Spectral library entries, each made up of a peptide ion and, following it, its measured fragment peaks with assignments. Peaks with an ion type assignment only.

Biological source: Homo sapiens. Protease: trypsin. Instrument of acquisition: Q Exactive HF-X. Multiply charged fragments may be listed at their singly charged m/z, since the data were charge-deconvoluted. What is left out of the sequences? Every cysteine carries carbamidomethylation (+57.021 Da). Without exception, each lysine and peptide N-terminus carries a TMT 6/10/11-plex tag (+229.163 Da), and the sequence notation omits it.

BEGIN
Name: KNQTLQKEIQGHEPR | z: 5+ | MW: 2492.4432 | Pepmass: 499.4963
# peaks
Mz=1658.026, rel=9999, ion=b8;
Mz=272.173, rel=8831, ion=y2;
Mz=230.171, rel=8276, ion=intact tag;
Mz=110.072, rel=4962, ion=H immonium;
Mz=1528.983, rel=4779, ion=b7;
Mz=1630.028, rel=4614, ion=a8;
Mz=930.580, rel=4610, ion=b4;
Mz=175.119, rel=4580, ion=y1;
Mz=829.532, rel=3206, ion=b3;
Mz=595.296, rel=3161, ion=y5;
Mz=538.275, rel=2676, ion=y4;
Mz=1043.665, rel=2432, ion=b5;
Mz=1771.111, rel=2112, ion=b9;
Mz=1322.751, rel=2058, ion=y9;
Mz=1500.986, rel=1940, ion=a7;
Mz=902.585, rel=1805, ion=a4;
Mz=102.055, rel=1584, ion=E immonium;
Mz=912.569, rel=1546, ion=b4-H2O;
Mz=1956.191, rel=1505, ion=b11;
Mz=1171.724, rel=1490, ion=b6;
Mz=1899.170, rel=1430, ion=b10;
Mz=101.071, rel=1417, ion=Q immonium;
Mz=1743.114, rel=1391, ion=a9;
Mz=701.473, rel=1362, ion=b2;
Mz=706.328, rel=1348, ion=y6-NH3;
Mz=723.356, rel=1295, ion=y6;
Mz=255.146, rel=1149, ion=y2-NH3;
Mz=401.216, rel=1071, ion=y3;
Mz=801.536, rel=974, ion=a3;
Mz=324.131, rel=805, ion=GHE internal;
Mz=158.093, rel=734, ion=y1-NH3;
Mz=1641.000, rel=718, ion=b8-NH3;
Mz=1015.669, rel=705, ion=a5;
Mz=195.088, rel=667, ion=GH internal;
Mz=587.430, rel=640, ion=b1;
Mz=167.093, rel=640, ion=GH-CO internal;
Mz=486.325, rel=639, ion=QK internal;
Mz=1938.165, rel=639, ion=b11-H2O;
Mz=487.308, rel=620, ion=KE internal
END
Confidence: secure, 99%

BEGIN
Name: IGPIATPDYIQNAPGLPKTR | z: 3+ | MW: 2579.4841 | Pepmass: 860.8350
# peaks
Mz=997.639, rel=9999, ion=y7;
Mz=230.171, rel=9940, ion=intact tag;
Mz=782.500, rel=5888, ion=b6;
Mz=136.076, rel=4755, ion=Y immonium;
Mz=681.452, rel=4502, ion=b5;
Mz=994.580, rel=4355, ion=b8;
Mz=213.088, rel=3088, ion=PD internal;
Mz=343.255, rel=2905, ion=b1;
Mz=315.260, rel=2795, ion=a1;
Mz=730.480, rel=2739, ion=y4;
Mz=1182.720, rel=2727, ion=y9;
Mz=610.415, rel=2524, ion=b4;
Mz=1157.645, rel=2379, ion=b9;
Mz=376.151, rel=2307, ion=PDY internal;
Mz=1068.677, rel=2295, ion=y8;
Mz=1310.778, rel=2267, ion=y10;
Mz=400.277, rel=2099, ion=b2;
Mz=175.119, rel=1775, ion=y1;
Mz=1799.008, rel=1676, ion=y14;
Mz=713.453, rel=1522, ion=y4-NH3;
Mz=980.612, rel=1398, ion=y7-NH3;
Mz=155.082, rel=1376, ion=GP internal;
Mz=582.419, rel=1317, ion=a4;
Mz=1293.752, rel=1193, ion=y10-NH3;
Mz=101.071, rel=1110, ion=Q immonium;
Mz=1586.928, rel=994, ion=y12;
Mz=1270.730, rel=936, ion=b10;
Mz=976.569, rel=872, ion=b8-H2O;
Mz=268.166, rel=798, ion=GPI internal;
Mz=1423.862, rel=788, ion=y11;
Mz=243.110, rel=763, ion=QN internal;
Mz=754.505, rel=675, ion=a6;
Mz=314.135, rel=558, ion=TPD internal;
Mz=1165.692, rel=510, ion=y9-NH3;
Mz=653.458, rel=508, ion=a5;
Mz=900.587, rel=495, ion=y6;
Mz=764.490, rel=469, ion=b6-H2O;
Mz=339.203, rel=467, ion=GPIA internal;
Mz=242.151, rel=461, ion=IQ internal;
Mz=226.119, rel=437, ion=APG internal;
Mz=185.093, rel=393, ion=PD-CO internal;
Mz=489.236, rel=390, ion=PDYI internal;
Mz=1129.653, rel=385, ion=a9;
Mz=314.147, rel=366, ion=QNA internal
END
Confidence: secure, 99%

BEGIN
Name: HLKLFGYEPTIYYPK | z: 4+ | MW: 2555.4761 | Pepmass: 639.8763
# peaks
Mz=473.331, rel=9999, ion=y2;
Mz=136.076, rel=7543, ion=Y immonium;
Mz=1446.855, rel=6640, ion=b8;
Mz=376.277, rel=4650, ion=y1;
Mz=230.171, rel=4614, ion=intact tag;
Mz=120.081, rel=4099, ion=F immonium;
Mz=1626.946, rel=4072, ion=b10-H2O;
Mz=1317.812, rel=2607, ion=b7;
Mz=1154.748, rel=2522, ion=b6;
Mz=1289.816, rel=2262, ion=a7;
Mz=1543.907, rel=1948, ion=b9;
Mz=237.169, rel=1826, ion=y2^2+;
Mz=1644.957, rel=1759, ion=b10;
Mz=1418.861, rel=1477, ion=a8;
Mz=110.072, rel=1291, ion=H immonium;
Mz=1097.727, rel=1291, ion=b5;
Mz=837.573, rel=1148, ion=b3;
Mz=636.394, rel=831, ion=y3;
Mz=475.832, rel=823, ion=b4^2+;
Mz=1616.962, rel=744, ion=a10;
Mz=102.055, rel=621, ion=E immonium;
Mz=367.230, rel=568, ion=b1;
Mz=227.103, rel=476, ion=EP internal
END
Confidence: secure, 99%